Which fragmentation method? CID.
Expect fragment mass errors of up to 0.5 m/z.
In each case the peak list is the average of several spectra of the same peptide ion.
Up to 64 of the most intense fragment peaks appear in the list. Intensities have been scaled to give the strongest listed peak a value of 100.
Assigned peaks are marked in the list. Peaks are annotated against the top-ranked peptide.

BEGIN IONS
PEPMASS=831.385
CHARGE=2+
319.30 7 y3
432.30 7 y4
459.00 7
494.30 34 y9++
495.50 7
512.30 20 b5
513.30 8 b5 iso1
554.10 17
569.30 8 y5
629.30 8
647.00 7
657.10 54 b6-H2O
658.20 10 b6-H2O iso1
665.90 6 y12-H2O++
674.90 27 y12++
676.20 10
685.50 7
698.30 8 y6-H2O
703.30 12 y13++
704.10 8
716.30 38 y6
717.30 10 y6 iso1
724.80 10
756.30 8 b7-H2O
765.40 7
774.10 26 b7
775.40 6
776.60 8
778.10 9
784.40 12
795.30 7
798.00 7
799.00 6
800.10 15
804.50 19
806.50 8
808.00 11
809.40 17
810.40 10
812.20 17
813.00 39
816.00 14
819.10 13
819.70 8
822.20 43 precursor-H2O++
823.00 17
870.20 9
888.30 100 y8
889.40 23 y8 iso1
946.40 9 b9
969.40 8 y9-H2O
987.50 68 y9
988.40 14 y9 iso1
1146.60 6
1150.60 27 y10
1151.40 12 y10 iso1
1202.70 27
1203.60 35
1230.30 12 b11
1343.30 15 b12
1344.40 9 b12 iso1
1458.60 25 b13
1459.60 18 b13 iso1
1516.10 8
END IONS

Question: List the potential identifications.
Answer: C(pyrocam)LGPTYVGDFHLDGK
Reliability: confident

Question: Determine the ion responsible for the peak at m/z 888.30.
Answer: The m/z 888.30 peak is y8, meaning the last 8 residues (GDFHLDGK), charge 1+.